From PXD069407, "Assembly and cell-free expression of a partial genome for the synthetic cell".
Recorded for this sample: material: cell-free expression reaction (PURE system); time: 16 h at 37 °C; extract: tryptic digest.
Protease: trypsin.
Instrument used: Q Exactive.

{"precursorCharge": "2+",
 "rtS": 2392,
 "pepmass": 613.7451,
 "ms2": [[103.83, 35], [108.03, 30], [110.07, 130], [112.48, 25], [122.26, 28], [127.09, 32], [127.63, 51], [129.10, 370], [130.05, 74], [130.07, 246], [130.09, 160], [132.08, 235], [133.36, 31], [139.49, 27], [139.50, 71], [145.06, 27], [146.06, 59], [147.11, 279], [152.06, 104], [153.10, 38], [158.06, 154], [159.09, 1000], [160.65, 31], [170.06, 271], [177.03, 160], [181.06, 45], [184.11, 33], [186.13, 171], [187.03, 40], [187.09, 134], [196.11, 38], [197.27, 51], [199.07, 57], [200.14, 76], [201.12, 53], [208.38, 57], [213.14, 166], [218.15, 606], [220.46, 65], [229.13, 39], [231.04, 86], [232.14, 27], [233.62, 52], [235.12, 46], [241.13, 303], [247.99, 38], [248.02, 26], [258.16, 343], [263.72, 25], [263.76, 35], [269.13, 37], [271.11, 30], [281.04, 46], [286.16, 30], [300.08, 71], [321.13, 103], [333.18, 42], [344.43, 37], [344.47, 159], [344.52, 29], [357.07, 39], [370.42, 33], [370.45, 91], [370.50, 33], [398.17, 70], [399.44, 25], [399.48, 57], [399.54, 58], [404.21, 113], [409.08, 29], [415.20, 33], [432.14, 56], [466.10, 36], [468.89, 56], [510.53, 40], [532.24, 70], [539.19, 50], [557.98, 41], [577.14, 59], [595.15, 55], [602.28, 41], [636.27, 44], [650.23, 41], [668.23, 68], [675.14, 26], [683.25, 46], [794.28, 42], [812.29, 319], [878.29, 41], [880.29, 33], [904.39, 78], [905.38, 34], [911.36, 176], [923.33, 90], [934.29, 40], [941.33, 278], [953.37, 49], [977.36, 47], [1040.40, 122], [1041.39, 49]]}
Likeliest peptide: WVEC[+305.0682]ADAK (90%)
Modified residues: glutathionylation on C4 | Formula: C50H75N13O19S2 | Monoisotopic mass: 1225.4744 Da | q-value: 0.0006 | From protein: Peptide chain release factor 3 (prfC, P0A7I6) | Protein positions: 473-480 | Neutral mass: 1225.476 Da
Annotation:
- imm(W), 159.09
- y2, 218.15
- y1-H2O, 129.10
- a2, 258.16
- y5, 812.29
- y1, 147.11
- y6, 941.33
- y1-NH3, 130.09
- y7, 1040.40
- y4, 404.21
- y6-H2O, 923.33
- y2-H2O, 200.14
- internal C[+305.0682]AD, 595.15
- y2-NH3, 201.12
- y3, 333.18
- y5-H2O, 794.28
- b3, 415.20
- b2, 286.16